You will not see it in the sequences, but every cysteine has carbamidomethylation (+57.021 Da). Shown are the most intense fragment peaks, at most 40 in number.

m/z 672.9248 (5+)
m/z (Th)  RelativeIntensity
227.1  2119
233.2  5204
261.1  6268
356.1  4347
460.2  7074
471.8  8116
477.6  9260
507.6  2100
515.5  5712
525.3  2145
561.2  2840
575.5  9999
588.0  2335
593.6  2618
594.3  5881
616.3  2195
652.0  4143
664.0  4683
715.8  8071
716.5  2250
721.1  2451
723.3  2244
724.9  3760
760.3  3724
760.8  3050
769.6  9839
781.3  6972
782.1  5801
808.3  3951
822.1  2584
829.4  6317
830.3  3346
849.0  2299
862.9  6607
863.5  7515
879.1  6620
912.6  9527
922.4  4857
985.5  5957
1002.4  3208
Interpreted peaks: 460.2 [y4], 561.2 [y5], 808.3 [y7], 922.4 [y8], 769.6 [y13++], 525.3 [b4], 575.5 [b9++], 724.9 [b12++], 781.3 [b13++], 862.9 [b14++], 912.6 [b15++], 721.1 [y12++ or y6]
Matches:
1. RRPDHPEFNPTTLYVPEEFLNSCTPGMR	highly likely
Mods: only the fixed ones
Precursor error: +1.8 ppm
Source protein: DNA mismatch repair protein Msh6 (Msh6, P54276)
Residues the ladder does not order: R1-D4, H5-N9, P10-T12, P16-L20, S22-C23, P25-R28

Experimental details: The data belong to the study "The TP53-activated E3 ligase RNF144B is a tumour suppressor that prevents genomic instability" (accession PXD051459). Species: Mus musculus. The sample: material: oncogene-expressing (E1A, HRas G12V) mouse embryonic fibroblasts; genotype: Rnf144b knockdown (shRNA); medium: DMEM with 10% FBS. Digestion: trypsin. Instrument used: Orbitrap Eclipse. Fragmentation used: HCD. Fragment m/z values are accurate only to about 0.5.